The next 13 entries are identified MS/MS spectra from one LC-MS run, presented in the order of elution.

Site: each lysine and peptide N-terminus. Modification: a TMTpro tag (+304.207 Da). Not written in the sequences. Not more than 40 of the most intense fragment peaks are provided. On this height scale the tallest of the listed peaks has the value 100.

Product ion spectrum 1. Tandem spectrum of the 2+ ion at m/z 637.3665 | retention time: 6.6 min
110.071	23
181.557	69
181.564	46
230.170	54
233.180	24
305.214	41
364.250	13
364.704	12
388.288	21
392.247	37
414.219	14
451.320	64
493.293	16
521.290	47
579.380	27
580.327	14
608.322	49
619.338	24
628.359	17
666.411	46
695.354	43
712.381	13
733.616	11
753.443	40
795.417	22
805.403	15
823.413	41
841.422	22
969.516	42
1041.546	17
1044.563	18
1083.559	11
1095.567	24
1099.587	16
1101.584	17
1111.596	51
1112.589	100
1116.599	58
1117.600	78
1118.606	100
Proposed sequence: STDSGAK
Confidence: confident, 99%
Other possibilities: none in contention
Modified residues: only the fixed ones | Precursor error: +1.1 ppm | Source protein: Zinc finger ZZ-type and EF-hand domain-containing protein 1 (ZZEF1, O43149)
Ions assigned: 451.320 -> y1 | 608.322 -> b3 | 666.411 -> y4 | 695.354 -> b4 | 823.413 -> b6 | 305.214 -> whole tag | 392.247 -> b1 | 579.380 -> y3 | 795.417 -> a6 | 628.359 -> parent-H2O 2+ | 493.293 -> b2 | 805.403 -> b6-H2O | 580.327 -> a3 | 364.250 -> a1

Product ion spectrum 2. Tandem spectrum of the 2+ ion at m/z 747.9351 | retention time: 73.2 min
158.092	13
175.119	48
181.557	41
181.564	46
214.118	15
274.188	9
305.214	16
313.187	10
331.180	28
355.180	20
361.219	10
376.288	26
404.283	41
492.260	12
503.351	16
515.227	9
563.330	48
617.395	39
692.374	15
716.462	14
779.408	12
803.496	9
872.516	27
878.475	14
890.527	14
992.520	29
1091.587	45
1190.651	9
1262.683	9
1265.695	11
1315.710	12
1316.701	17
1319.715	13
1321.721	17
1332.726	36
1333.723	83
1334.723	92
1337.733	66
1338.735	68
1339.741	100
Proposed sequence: VVNVSSIMSVR
Confidence: confident, 99%
Other possibilities: none in contention
Modified residues: only the fixed ones | Precursor error: -0.3 ppm | Source protein: Carbonyl reductase [NADPH] 1 (CBR1, P16152)
Ions assigned: 175.119 -> y1 | 1091.587 -> y10 | 404.283 -> b1 | 617.395 -> b3 | 992.520 -> y9 | 872.516 -> b6-H2O | 376.288 -> a1 | 305.214 -> whole tag | 503.351 -> b2 | 692.374 -> y6 | 890.527 -> b6 | 878.475 -> y8 | 716.462 -> b4 | 158.092 -> y1-NH3 | 492.260 -> y4 | 779.408 -> y7 | 313.187 -> VNV internal | 361.219 -> y3 | 803.496 -> b5 | 274.188 -> y2

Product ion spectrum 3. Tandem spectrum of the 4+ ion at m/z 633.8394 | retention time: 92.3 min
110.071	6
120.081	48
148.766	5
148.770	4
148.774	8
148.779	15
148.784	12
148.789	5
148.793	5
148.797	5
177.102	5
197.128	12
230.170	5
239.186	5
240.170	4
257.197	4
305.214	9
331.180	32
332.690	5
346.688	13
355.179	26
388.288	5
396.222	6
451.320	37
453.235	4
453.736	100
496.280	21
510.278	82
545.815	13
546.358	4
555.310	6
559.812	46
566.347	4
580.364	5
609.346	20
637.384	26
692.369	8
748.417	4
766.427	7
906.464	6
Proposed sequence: YSHVDLVVMVDGFEGEK
Confidence: confident, 99%
Other possibilities: none in contention
Modified residues: only the fixed ones | Precursor error: +2.3 ppm | Source protein: Serine--tRNA ligase, cytoplasmic (SARS1, P49591)
Ions assigned: 453.736 -> b5 2+ | 510.278 -> b6 2+ | 120.081 -> imm F | 559.812 -> b7 2+ | 451.320 -> y1 | 637.384 -> y3 | 609.346 -> b8 2+ | 346.688 -> b3 2+ | 305.214 -> whole tag | 692.369 -> b3 | 766.427 -> y4 | 555.310 -> b2 | 110.071 -> imm H | 396.222 -> b4 2+ | 906.464 -> b5 | 580.364 -> y2 | 748.417 -> y4-H2O

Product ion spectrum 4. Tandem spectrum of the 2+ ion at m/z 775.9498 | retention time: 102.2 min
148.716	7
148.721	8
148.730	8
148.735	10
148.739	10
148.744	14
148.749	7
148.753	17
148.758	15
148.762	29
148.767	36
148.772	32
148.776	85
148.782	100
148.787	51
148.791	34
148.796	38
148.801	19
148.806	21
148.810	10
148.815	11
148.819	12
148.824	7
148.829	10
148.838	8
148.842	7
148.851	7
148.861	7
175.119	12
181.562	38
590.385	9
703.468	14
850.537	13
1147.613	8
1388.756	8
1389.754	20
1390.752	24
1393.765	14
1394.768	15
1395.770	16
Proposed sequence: VSVLFLYSYR
Confidence: fairly confident, 90%
Other possibilities: none in contention
Modified residues: only the fixed ones | Precursor error: +1.4 ppm | Source protein: eIF-2-alpha kinase GCN2 (EIF2AK4, Q9P2K8)
Ions assigned: 703.468 -> b4 | 850.537 -> b5 | 175.119 -> y1 | 590.385 -> b3 | 1147.613 -> y9

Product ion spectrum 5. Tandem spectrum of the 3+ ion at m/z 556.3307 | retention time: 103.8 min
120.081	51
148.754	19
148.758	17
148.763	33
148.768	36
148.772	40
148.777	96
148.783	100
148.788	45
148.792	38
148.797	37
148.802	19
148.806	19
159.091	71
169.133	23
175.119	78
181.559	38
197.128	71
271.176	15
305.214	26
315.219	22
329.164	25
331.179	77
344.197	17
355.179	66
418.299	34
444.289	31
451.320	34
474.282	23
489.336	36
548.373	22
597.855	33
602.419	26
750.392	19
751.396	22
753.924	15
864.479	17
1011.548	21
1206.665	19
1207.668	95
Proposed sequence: RPVFIFEWLR
Confidence: fairly confident, 90%
Other possibilities: none in contention
Modified residues: only the fixed ones | Precursor error: +1.4 ppm | Source protein: HEAT repeat-containing protein 5B (HEATR5B, Q9P2D3)
Ions assigned: 175.119 -> y1 | 159.091 -> imm W | 120.081 -> imm F | 305.214 -> whole tag | 474.282 -> y3 | 750.392 -> y5 | 1206.665 -> y9 | 271.176 -> y2-NH3

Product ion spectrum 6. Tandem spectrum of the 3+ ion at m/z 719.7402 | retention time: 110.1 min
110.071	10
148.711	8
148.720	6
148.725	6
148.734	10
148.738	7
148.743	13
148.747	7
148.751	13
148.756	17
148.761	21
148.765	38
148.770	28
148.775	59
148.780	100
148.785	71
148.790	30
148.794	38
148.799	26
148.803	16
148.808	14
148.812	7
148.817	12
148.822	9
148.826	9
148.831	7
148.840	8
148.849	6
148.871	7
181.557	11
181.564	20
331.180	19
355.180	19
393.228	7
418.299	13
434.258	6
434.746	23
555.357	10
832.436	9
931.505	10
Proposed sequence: LHTETLNIVFVTYFR
Confidence: fairly confident, 90%
Other possibilities: none in contention
Modified residues: only the fixed ones | Precursor error: +1.5 ppm | Source protein: Nucleolar complex protein 3 homolog (NOC3L, Q8WTT2)
Ions assigned: 434.746 -> b5-H2O 2+ | 418.299 -> b1 | 555.357 -> b2 | 931.505 -> y7 | 110.071 -> imm H | 832.436 -> y6 | 393.228 -> b4 2+

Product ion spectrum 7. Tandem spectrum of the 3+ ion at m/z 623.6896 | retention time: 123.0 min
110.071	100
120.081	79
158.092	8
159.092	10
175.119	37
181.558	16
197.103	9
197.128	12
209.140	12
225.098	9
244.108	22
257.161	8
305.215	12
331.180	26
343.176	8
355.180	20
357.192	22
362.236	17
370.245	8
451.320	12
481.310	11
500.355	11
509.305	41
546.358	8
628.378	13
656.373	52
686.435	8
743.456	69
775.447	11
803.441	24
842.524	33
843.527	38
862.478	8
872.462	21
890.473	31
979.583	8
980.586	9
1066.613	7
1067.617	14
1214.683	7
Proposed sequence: GFFFSHVGWLLVR
Confidence: confident, 99%
Other possibilities: none in contention
Modified residues: only the fixed ones | Precursor error: +2.5 ppm | Source protein: Stearoyl-CoA desaturase (SCD, O00767)
Ions assigned: 110.071 -> imm H | 120.081 -> imm F | 743.456 -> y6 | 656.373 -> b3 | 509.305 -> b2 | 175.119 -> y1 | 842.524 -> y7 | 890.473 -> b5 | 803.441 -> b4 | 357.192 -> GWL internal | 244.108 -> GW internal | 872.462 -> b5-H2O | 362.236 -> b1 | 628.378 -> a3 | 305.215 -> whole tag | 481.310 -> a2 | 775.447 -> a4 | 500.355 -> y4 | 159.092 -> imm W | 225.098 -> SH internal | 980.586 -> y8 13C | 197.103 -> SH-CO internal | 686.435 -> y5 | 257.161 -> y2-NH3 | 862.478 -> a5 | 979.583 -> y8 | 370.245 -> y3-NH3 | 343.176 -> VGW internal | 158.092 -> y1-NH3 | 1066.613 -> y9

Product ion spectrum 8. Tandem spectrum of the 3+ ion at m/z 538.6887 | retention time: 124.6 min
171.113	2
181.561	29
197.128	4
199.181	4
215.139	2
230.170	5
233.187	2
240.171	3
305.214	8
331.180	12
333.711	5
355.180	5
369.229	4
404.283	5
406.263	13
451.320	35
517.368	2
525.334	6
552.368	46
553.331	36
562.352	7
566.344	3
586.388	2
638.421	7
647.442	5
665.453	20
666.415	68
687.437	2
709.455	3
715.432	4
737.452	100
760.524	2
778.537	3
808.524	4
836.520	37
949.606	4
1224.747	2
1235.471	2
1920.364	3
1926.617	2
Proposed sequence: TFIAVLLTK
Confidence: confident, 99%
Other possibilities: none in contention
Modified residues: only the fixed ones | Precursor error: +1.8 ppm | Source protein: Endoribonuclease Dicer (DICER1, Q9UPY3)
Ions assigned: 737.452 -> b4 | 666.415 -> b3 | 552.368 -> y2 | 836.520 -> b5 | 553.331 -> b2 | 451.320 -> y1 | 665.453 -> y3 | 406.263 -> b1 | 305.214 -> whole tag | 638.421 -> a3 | 525.334 -> a2 | 647.442 -> y3-H2O | 197.128 -> LT-H2O internal | 808.524 -> a5 | 949.606 -> b6 | 709.455 -> a4 | 778.537 -> y4 | 760.524 -> y4-H2O | 171.113 -> AV internal | 215.139 -> LT internal

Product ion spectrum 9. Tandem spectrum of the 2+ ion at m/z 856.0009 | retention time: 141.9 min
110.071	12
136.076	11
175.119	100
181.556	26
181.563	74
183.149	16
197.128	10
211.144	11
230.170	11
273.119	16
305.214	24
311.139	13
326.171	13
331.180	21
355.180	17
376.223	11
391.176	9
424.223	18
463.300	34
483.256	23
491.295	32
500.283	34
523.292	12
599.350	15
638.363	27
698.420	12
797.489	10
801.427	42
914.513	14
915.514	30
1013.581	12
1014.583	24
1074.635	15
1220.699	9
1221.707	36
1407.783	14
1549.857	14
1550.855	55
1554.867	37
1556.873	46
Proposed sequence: WFYIVVVPIDR
Confidence: confident, 99%
Other possibilities: none in contention
Modified residues: only the fixed ones | Precursor error: +2.5 ppm | Source protein: Receptor-type tyrosine-protein phosphatase F (PTPRF, P10586)
Ions assigned: 175.119 -> y1 | 801.427 -> b3 | 463.300 -> a1 | 500.283 -> y4 | 491.295 -> b1 | 638.363 -> b2 | 305.214 -> whole tag | 483.256 -> y4-NH3 | 424.223 -> FYI internal | 183.149 -> PI-CO internal | 273.119 -> y2-NH3 | 599.350 -> y5 | 914.513 -> b4 | 311.139 -> FY internal | 326.171 -> PID internal | 698.420 -> y6 | 1013.581 -> b5 | 523.292 -> FYIV internal | 376.223 -> YIV internal | 136.076 -> imm Y | 211.144 -> PI internal | 797.489 -> y7 | 197.128 -> VP internal | 1220.699 -> y10

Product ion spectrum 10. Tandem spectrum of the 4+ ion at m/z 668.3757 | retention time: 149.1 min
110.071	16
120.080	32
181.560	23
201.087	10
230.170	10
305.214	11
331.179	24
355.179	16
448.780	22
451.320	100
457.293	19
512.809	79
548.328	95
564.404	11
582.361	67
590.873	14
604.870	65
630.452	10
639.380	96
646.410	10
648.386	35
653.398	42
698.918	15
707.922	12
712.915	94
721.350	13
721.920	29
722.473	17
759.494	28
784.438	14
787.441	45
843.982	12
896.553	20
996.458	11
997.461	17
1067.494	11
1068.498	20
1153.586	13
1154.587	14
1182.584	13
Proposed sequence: LLVEHQAISFMLAEMAMK
Confidence: confident, 99%
Other possibilities: none in contention
Modified residues: only the fixed ones | Precursor error: +5.0 ppm | Source protein: Medium-chain specific acyl-CoA dehydrogenase, mitochondrial (ACADM, P11310)
Ions assigned: 451.320 -> y1 | 639.380 -> b9-H2O 2+ | 548.328 -> b7 2+ | 712.915 -> b10-H2O 2+ | 512.809 -> b6 2+ | 582.361 -> y2 | 604.870 -> b8 2+ | 787.441 -> b11 2+ | 653.398 -> y3 | 648.386 -> b9 2+ | 120.080 -> imm F | 721.920 -> b10 2+ | 759.494 -> b4 | 448.780 -> b5 2+ | 896.553 -> b5 | 110.071 -> imm H | 784.438 -> y4 | 843.982 -> b12 2+ | 305.214 -> whole tag | 630.452 -> b3 | 201.087 -> AE internal

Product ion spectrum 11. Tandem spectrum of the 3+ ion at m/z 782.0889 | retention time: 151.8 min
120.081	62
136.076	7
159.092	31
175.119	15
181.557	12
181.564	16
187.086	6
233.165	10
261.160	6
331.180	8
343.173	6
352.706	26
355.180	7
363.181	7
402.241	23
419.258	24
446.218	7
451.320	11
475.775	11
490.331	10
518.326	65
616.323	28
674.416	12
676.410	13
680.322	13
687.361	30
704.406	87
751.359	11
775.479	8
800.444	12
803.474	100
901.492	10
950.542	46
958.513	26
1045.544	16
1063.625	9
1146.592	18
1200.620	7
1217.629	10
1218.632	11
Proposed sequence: NVWVFLATSGTLAGIM[+15.9949]GMR
Confidence: fairly confident, 90%
Other possibilities: NVWVFLATSGTLAGIMGM[+15.9949]R (doubtful, 5%)
Positional isomers that this scan does not fully resolve.
Modified residues: oxidation on M16 | Precursor error: +1.9 ppm | Source protein: Transmembrane protein 14C (TMEM14C, Q9P0S9)
Ions assigned, taking the likeliest candidate: 803.474 -> b4 | 704.406 -> b3 | 518.326 -> b2 | 120.081 -> imm F | 950.542 -> b5 | 159.092 -> imm W | 687.361 -> y7-CH4SO | 616.323 -> y6-CH4SO | 958.513 -> y10-CH4SO | 419.258 -> b1 | 1146.592 -> y12-CH4SO | 1045.544 -> y11-CH4SO | 175.119 -> y1 | 676.410 -> a3 | 680.322 -> y6 | 800.444 -> y8-CH4SO | 1218.632 -> y13-CH4SO 13C | 751.359 -> y7 | 233.165 -> FL-CO internal | 490.331 -> a2 | 1217.629 -> y13-CH4SO | 901.492 -> y9-CH4SO | 1063.625 -> b6 | 775.479 -> a4 | 363.181 -> y3 | 446.218 -> y4-CH4SO | 261.160 -> FL internal

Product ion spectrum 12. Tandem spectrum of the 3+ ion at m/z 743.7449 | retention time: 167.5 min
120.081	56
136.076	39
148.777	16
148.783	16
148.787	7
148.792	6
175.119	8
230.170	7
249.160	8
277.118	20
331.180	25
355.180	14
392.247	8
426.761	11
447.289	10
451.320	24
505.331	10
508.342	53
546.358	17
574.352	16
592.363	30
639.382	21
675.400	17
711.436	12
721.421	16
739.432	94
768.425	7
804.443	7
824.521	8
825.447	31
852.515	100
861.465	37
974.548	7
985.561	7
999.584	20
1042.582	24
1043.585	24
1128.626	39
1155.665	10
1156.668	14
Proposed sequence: SLSFLFEYIGEMGK
Confidence: confident, 99%
Other possibilities: none in contention
Modified residues: only the fixed ones | Precursor error: +3.6 ppm | Source protein: Splicing factor 3B subunit 1 (SF3B1, O75533)
Ions assigned: 852.515 -> b5 | 739.432 -> b4 | 120.081 -> imm F | 508.342 -> y2 | 1128.626 -> b7 | 136.076 -> imm Y | 825.447 -> y5 | 592.363 -> b3 | 451.320 -> y1 | 639.382 -> y3 | 999.584 -> b6 | 277.118 -> FE internal | 721.421 -> b4-H2O | 574.352 -> b3-H2O | 711.436 -> a4 | 505.331 -> b2 | 824.521 -> a5 | 392.247 -> b1 | 768.425 -> y4

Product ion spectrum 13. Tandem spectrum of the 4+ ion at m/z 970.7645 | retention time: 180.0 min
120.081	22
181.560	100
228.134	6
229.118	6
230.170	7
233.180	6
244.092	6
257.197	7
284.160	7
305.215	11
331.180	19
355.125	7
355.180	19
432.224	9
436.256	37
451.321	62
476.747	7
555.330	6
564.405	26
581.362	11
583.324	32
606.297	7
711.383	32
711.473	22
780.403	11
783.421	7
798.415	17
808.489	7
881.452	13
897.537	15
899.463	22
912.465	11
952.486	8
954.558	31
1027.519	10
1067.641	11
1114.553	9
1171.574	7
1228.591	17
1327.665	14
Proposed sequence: MFQSTAGSGGVQEDALMAVSTLVEVLGGEFLK
Confidence: confident, 99%
Other possibilities: none in contention
Modified residues: only the fixed ones | Precursor error: -0.2 ppm | Source protein: Importin subunit beta-1 (KPNB1, Q14974)
Ions assigned: 451.321 -> y1 | 436.256 -> b1 | 583.324 -> b2 | 711.383 -> b3 | 954.558 -> y6 | 564.405 -> y2 | 899.463 -> b5 | 711.473 -> y3 | 120.081 -> imm F | 1228.591 -> b10 | 798.415 -> b4 | 897.537 -> y5 | 1327.665 -> b11 | 881.452 -> b5-H2O | 305.215 -> whole tag | 1067.641 -> y7 | 780.403 -> b4-H2O | 1027.519 -> b7 | 1114.553 -> b8 | 952.486 -> b6-H2O | 1171.574 -> b9 | 228.134 -> VQ internal | 555.330 -> a2 | 229.118 -> VE internal | 244.092 -> GGE internal

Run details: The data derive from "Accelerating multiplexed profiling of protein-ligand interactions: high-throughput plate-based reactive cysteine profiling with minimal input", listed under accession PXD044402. Source organism: Homo sapiens. HEK293T lysate (10–20 µg) treated with compounds (50 µM, 1 h), DBIA probe labelling, SP3 one-pot digestion (Lys-C/trypsin), TMT 18-plex labelling, streptavidin enrichment of probe-labelled cysteine peptides, fractionation, Orbitrap Eclipse LC-MS/MS. Sample details: strain: HEK293T; material: cell lysate; extract: DBIA-labelled cysteine peptides, streptavidin enrichment. Protein cleavage by trypsin. For these measurements the instrument was Orbitrap Eclipse and fragmentation was done by HCD.